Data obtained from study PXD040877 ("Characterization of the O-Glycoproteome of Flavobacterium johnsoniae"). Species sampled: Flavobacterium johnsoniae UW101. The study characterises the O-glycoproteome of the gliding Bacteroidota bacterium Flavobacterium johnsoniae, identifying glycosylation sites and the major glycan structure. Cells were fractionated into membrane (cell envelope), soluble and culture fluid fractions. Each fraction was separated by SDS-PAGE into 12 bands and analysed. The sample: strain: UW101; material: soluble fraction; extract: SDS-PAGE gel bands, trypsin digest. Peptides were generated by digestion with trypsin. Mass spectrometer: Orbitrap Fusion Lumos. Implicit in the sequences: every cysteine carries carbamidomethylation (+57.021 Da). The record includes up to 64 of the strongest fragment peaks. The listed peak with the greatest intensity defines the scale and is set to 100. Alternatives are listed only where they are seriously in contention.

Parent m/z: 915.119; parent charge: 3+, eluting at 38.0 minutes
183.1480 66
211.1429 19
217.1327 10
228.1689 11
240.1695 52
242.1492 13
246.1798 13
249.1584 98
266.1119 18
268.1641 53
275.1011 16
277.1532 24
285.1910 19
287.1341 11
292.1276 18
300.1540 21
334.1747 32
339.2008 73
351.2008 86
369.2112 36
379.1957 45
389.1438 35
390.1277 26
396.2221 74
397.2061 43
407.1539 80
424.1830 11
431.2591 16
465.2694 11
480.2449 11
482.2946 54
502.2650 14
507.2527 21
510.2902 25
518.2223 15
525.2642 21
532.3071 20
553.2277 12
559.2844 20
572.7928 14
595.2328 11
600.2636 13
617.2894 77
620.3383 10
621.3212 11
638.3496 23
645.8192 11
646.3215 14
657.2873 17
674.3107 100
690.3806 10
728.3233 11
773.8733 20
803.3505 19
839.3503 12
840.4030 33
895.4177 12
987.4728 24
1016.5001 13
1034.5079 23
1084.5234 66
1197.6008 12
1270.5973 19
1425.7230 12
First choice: none found